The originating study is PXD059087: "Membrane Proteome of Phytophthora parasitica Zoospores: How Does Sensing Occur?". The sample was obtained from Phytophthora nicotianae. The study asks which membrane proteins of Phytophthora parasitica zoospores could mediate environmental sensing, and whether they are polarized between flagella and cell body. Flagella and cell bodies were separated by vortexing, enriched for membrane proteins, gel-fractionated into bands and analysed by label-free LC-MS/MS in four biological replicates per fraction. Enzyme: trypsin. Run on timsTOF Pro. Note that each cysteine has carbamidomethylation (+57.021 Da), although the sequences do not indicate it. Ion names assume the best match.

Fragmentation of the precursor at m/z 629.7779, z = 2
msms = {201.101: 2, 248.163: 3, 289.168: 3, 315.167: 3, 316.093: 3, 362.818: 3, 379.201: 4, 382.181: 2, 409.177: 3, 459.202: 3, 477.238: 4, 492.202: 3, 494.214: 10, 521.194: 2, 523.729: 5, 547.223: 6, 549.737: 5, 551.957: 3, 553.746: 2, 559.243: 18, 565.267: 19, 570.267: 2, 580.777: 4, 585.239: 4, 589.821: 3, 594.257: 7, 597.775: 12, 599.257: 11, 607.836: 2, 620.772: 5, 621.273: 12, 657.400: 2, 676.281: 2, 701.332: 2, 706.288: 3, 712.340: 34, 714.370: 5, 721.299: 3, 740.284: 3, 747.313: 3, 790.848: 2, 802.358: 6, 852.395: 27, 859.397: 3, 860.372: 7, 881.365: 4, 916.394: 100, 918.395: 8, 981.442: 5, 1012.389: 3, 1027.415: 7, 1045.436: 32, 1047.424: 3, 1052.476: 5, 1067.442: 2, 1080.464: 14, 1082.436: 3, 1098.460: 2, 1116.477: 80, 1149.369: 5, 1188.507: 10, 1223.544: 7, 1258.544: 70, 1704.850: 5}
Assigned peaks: 248.163 y2, 379.201 y3, 565.267 y5, 712.340 y6, 916.394 y8, 1045.436 y9, 1116.477 y10, 594.257 y11++, 547.223 b6, 852.395 y8-CH4SO, 981.442 y9-CH4SO, 1027.415 y9-H2O, 1052.476 y10-CH4SO, 1098.460 y10-H2O, 549.737 y10-H2O++, 676.281 b7-H2O, 701.332 b8-CH4SO, 747.313 b8-H2O, 597.775 p-CH4SO++, 620.772 p-H2O++, 621.273 p-NH3++, 1258.544 p
Interpretation: AAAEGM(ox)FADMTK
Est. probability: 99%
Alternatives: -
Modifications: oxidation on M6
Formula: C52H83N13O19S2
Calculated mass: 1257.5370 Da
Mass error: +3.4 ppm
Explained intensity: 70%
Observed mass: 1257.541 Da
Order not shown by the fragments: G5-M6, A8-D9, T11-K12